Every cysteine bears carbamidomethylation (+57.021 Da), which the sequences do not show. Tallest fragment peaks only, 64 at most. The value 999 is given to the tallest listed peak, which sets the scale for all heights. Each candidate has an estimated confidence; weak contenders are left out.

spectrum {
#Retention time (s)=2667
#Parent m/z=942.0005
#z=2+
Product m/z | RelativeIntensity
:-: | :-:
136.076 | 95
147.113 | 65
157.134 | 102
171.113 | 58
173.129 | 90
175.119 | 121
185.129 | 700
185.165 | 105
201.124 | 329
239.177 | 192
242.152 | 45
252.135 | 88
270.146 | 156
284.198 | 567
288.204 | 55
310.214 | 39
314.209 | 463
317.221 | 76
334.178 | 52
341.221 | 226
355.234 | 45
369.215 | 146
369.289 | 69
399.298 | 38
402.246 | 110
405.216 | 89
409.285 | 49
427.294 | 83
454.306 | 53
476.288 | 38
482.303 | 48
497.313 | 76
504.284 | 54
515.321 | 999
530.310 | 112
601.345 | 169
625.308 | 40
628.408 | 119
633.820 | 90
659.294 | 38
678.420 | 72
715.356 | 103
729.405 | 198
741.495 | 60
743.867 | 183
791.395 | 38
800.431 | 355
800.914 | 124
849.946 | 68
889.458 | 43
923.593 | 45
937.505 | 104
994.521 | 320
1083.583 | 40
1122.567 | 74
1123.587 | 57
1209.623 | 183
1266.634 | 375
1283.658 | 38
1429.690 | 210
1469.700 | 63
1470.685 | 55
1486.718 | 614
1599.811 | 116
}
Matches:
1) IAVIGYGSQGHAQAQNLR (confidence 99%)
PTMs: none; Calculated monoisotopic mass: 1881.9809 Da; Precursor error: +2.9 ppm; Explained intensity: 58%; Bonds covered: 16 of 17; Observed mass: 1881.986 Da; Order not fixed by the main ion series: I1-A2
Fragment assignments: 136.076 = immonium Y; 157.134 = a2; 171.113 = internal-AV; 175.119 = y1; 185.129 = b2; 284.198 = b3; 288.204 = y2; 334.178 = internal-IGY; 341.221 = internal-AVIG; 402.246 = y3; 454.306 = b5; 530.310 = y4; 601.345 = y5; 625.308 = y12-NH3²⁺; 633.820 = y12²⁺; 715.356 = y13²⁺; 729.405 = y6; 743.867 = y14²⁺; 791.395 = y15-H2O²⁺; 800.431 = y7; 849.946 = y16²⁺; 937.505 = y8; 994.521 = y9; 1122.567 = y10; 1209.623 = y11; 1266.634 = y12; 1429.690 = y13; 1469.700 = y14-NH3; 1486.718 = y14; 1599.811 = y15

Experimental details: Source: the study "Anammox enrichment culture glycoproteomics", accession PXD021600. Species listed for the study: Candidatus Kuenenia stuttgartensis and Candidatus Brocadia sapporoensis. The sample: material: enrichment culture biomass. The digestion used trypsin. Acquisition: HCD on Q Exactive.